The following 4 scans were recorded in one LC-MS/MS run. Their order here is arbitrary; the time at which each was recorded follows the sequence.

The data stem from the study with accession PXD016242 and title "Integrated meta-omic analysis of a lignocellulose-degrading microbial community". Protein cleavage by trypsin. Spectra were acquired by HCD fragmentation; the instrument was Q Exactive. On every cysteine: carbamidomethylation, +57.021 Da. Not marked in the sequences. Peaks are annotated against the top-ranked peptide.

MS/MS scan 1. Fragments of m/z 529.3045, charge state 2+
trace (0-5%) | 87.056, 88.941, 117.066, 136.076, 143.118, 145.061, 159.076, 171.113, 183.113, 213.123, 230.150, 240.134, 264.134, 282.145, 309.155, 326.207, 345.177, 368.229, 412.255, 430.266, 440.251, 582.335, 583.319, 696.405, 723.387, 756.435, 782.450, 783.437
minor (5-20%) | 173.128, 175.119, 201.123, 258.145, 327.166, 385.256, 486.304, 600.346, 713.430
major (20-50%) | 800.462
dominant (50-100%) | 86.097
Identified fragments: y1 (175.119); y3 (385.256); y4 (486.304); y5 (600.346); y6 (713.430); y7 (800.462); b2 (145.061); b3 (258.145); b4 (345.177); y3-NH3 (368.229); y5-H2O (582.335); y5-NH3 (583.319); y6-NH3 (696.405); y7-H2O (782.450); y7-NH3 (783.437); b3-H2O (240.134); b4-H2O (327.166); b5-H2O (440.251); a2 (117.066); a3 (230.150); internal GI-CO (143.118); internal GI (171.113); internal IS-CO (173.128); internal IS-H2O (183.113); internal IS (201.123); immonium L/I (86.097); immonium N (87.056)
First choice: SGISLNTPLR
ID confidence: 99%
RT (min): 21.9

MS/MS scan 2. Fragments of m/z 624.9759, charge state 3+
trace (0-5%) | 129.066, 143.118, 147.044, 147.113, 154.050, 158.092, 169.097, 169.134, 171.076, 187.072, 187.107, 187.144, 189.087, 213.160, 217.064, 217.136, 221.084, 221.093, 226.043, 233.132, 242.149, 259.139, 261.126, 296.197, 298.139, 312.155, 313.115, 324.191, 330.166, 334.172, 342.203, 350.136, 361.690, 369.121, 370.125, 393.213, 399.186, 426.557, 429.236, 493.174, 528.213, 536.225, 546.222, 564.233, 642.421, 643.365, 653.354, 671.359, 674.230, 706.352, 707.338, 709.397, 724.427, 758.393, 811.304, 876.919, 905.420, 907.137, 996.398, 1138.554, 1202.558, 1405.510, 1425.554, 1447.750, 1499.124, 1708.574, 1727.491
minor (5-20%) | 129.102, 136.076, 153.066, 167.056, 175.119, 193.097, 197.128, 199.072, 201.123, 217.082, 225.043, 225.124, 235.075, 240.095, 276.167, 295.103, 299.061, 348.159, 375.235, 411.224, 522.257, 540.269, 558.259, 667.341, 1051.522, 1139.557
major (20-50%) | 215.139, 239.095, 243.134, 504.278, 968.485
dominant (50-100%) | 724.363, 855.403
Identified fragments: y1 (175.119); y2 (276.167); y3 (375.235); y4 (504.278); y5 (667.341); y5^2+ (334.172); y6 (724.363); y7 (855.403); y8 (968.485); y10 (1202.558); b2 (243.134); b3 (342.203); b4 (429.236); b6 (671.359); b7 (758.393); b8 (905.420); y1-NH3 (158.092); y2-NH3 (259.139); y6-H2O (706.352); y6-NH3 (707.338); y9-CH4SO (1051.522); y10-CH4SO (1138.554); b2-H2O (225.124); b3-H2O (324.191); b4-H2O (411.224); b5-H2O (540.269); b6-H2O (653.354); a2 (215.139); a6 (643.365); internal VS-H2O (169.097); internal VS (187.107); internal SE-CO (189.087); internal GY-CO (193.097); internal SE-H2O (199.072); internal IS (201.123); internal LV (213.160); internal SM(ox)-H2O (217.064); internal SE (217.082); internal GY (221.093); internal M(ox)L-CO (233.132); internal SM(ox) (235.075); internal M(ox)L (261.126); internal SEI-H2O (312.155); internal SEI (330.166); internal ISM(ox) (348.159); internal GYE (350.136); immonium Y (136.076)
First choice: ELVSEISM(ox)LMGYEVTR
ID confidence: 99%
RT (min): 54.5

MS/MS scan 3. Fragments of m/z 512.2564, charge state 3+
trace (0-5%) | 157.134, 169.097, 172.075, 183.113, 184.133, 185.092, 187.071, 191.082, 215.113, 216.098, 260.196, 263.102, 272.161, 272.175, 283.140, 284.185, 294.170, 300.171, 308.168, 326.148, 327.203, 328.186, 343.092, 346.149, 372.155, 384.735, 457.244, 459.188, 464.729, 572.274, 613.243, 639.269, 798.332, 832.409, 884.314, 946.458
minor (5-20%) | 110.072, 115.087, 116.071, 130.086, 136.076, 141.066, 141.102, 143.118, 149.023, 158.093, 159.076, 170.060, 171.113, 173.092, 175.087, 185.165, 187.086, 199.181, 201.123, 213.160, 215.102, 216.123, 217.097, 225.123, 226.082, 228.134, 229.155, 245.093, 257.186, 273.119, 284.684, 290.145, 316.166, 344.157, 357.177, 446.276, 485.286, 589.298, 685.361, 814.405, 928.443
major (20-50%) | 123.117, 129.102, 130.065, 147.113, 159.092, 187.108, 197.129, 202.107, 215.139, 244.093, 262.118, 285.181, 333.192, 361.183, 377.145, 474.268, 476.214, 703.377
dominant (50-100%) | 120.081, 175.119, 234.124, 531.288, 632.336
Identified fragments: y1 (175.119); y2 (290.145); y3 (361.183); y4 (474.268); y5 (531.288); y6 (632.336); y7 (703.377); y8 (832.409); y9 (946.458); b2 (262.118); b3 (377.145); b4 (476.214); b5 (589.298); y1-NH3 (158.093); y2-NH3 (273.119); y3-NH3 (344.157); y4-NH3 (457.244); y7-H2O (685.361); y8-H2O (814.405); y9-H2O (928.443); y9-H2O^2+ (464.729); b2-NH3 (245.093); b4-NH3 (459.188); b5-NH3 (572.274); a2 (234.124); internal TG-H2O (141.066); internal GL-CO (143.118); internal TG (159.076); internal GL (171.113); internal AT (173.092); internal VL-CO (185.165); internal AD (187.071); internal DV-CO (187.108); internal VL (213.160); internal DV (215.102); internal NE-CO (216.098); internal NE-H2O (226.082); internal LN (228.134); internal NE (244.093); internal FD (263.102); internal TGL (272.161); internal VLN (327.203); internal DVL (328.186); internal LNE (357.177); immonium F (120.081)
First choice: NFDVLNEATGLADR
ID confidence: 99%
RT (min): 37.7

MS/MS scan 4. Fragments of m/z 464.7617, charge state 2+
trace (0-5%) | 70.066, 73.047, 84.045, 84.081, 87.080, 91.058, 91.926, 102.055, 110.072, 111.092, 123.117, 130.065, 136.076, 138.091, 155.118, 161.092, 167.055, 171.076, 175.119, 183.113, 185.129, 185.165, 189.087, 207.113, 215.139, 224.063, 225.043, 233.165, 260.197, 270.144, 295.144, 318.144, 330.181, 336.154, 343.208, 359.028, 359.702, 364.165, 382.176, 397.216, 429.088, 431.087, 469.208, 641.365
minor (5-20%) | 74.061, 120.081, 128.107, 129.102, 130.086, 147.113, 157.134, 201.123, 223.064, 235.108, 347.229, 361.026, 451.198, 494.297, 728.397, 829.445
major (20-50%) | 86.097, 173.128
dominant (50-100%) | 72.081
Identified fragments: y1 (147.113); y2 (260.197); y3 (347.229); y4 (494.297); y5 (641.365); y6 (728.397); y7 (829.445); b2 (201.123); y1-H2O (129.102); y1-NH3 (130.086); b2-H2O (183.113); b3-H2O (270.144); a2 (173.128); internal TS-CO (161.092); internal TS-H2O (171.076); internal TS (189.087); internal SF-CO (207.113); internal SF (235.108); internal FF (295.144); internal TSF-H2O (318.144); internal TSF (336.154); internal SFF-H2O (364.165); internal SFF (382.176); internal SFFS (469.208); immonium V (72.081); immonium T (74.061); immonium K-NH3 (84.081); immonium L/I (86.097); immonium F (120.081)
First choice: VTSFFSIK
ID confidence: 99%
RT (min): 27.8